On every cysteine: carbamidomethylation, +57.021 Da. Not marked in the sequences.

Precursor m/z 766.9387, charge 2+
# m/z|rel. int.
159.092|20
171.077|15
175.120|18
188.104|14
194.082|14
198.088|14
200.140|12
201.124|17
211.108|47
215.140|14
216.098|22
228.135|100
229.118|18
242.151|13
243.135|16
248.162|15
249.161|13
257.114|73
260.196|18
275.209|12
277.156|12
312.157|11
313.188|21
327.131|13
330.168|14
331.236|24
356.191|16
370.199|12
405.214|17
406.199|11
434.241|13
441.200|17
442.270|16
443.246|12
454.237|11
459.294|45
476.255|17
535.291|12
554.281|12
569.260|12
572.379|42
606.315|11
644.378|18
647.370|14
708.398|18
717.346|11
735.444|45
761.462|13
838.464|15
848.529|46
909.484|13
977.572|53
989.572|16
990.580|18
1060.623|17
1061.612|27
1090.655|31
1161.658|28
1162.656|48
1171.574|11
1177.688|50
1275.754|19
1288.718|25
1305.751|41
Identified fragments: 188.104 [int. QS-CO] | 198.088 [int. QS-H2O] | 200.140 [a2] | 201.124 [int. SL] | 211.108 [b2-NH3] | 215.140 [int. LE-CO] | 216.098 [int. QS] | 228.135 [b2] | 242.151 [int. IQ] | 243.135 [int. LE] | 249.161 [int. LY-CO] | 260.196 [y2] | 277.156 [int. LY] | 312.157 [int. SLE-H2O] | 313.188 [int. IQA] | 330.168 [int. SLE] | 331.236 [y3] | 356.191 [b3] | 405.214 [int. YIQ] | 406.199 [int. ELY] | 442.270 [y4-NH3] | 459.294 [y4] | 476.255 [int. YIQA] | 572.379 [y5] | 644.378 [y11-H2O++] | 708.398 [y12-H2O++] | 735.444 [y6] | 848.529 [y7] | 977.572 [y8] | 1090.655 [y9] | 1177.688 [y10] | 1288.718 [y11-NH3] | 1305.751 [y11]
Likeliest peptide: VQQSLELYIQALK
Assignment confidence: very high
Modified residues: none
Molecular formula: C70H117N17O21
Theoretical neutral mass: 1531.8610 Da
Mass error: +1.2 ppm
Share of listed intensity explained: 61%
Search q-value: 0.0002
Protein match: Enoyl-CoA delta isomerase 1, mitochondrial (A0A8R2M0Q1)
Protein's organism: Bombyx mori
Residues whose order the peaks leave open: V1-Q2, L12-K13

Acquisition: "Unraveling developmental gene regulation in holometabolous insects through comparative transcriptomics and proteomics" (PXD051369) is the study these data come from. Taxonomy: Bombyx mori. The sample: material: whole animal; time: pupa, day 3 post-pupation; stage: pupa. Digestion was done with trypsin. Instrument: Orbitrap Exploris 480 (fragmentation by HCD).